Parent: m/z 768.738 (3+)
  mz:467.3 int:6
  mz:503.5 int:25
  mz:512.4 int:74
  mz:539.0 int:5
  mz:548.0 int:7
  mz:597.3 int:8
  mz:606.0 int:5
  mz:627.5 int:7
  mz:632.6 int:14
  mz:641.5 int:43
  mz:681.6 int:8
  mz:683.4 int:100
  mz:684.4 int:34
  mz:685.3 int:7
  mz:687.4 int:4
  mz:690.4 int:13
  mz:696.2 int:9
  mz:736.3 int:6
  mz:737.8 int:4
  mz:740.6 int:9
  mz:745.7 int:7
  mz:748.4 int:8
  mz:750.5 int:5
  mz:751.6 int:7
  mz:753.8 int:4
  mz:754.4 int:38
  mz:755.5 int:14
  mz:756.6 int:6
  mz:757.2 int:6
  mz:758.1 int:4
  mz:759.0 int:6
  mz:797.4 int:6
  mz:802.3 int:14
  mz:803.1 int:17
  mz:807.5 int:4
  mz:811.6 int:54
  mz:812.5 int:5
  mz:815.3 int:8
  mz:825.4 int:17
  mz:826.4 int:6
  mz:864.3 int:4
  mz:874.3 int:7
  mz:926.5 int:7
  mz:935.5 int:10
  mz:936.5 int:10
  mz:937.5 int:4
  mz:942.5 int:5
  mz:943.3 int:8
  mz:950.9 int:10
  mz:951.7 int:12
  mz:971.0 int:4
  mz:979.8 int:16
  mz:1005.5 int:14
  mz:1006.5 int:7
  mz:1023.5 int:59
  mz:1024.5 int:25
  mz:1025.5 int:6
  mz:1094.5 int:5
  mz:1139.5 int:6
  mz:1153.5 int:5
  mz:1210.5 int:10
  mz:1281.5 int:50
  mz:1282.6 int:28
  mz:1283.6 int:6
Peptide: FAQGPGGAEKPVAAPTAAPPAEAAK
Confidence in the match: almost certain
Modifications: none; Monoisotopic mass: 2303.1910 Da; Matched intensity: 72%; From protein: Ribosomal protein L19 (KIW84_030949, A0A9D4XQP2); Location: 184-208; Species: Pisum sativum
Peaks accounted for:
y(7): 683.4
y(8): 754.4
y(9): 825.4
y(10): 926.5
y(11): 1023.5
y(11)(2+): 512.4
y(12): 1094.5
y(12)(2+): 548.0
y(15)(2+): 681.6
y(21)(2+): 950.9
y(22)(2+): 979.8
y(23)(3+): 696.2
b(9): 815.3
b(12): 1139.5
b(13): 1210.5
b(14): 1281.5
b(14)(2+): 641.5
b(16)(2+): 740.6
b(18)(2+): 811.6
y(9)-18: 807.5
y(11)-18: 1005.5
b(18)-18(2+): 802.3
b(21)-17(2+) or b(21)-18(2+): 935.5
y(7) M+1: 684.4
y(8) M+1: 755.5
y(9) M+1: 826.4
y(11) M+1: 1024.5
b(14) M+1: 1282.6

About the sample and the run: Origin (species): Lathyrus oleraceus. Experimental condition: strain: k-8274 (cv. Vendevil, highly responsive); material: root; treatment: Rhizobium leguminosarum bv. viciae RCAM 1026 + arbuscular mycorrhizal fungi; time: 4 weeks growth; medium: non-sterile soil. Digestion was done with trypsin. Run on LTQ Orbitrap, fragmented with CID. Fragments were measured at unit resolution, so match them within 0.5 m/z.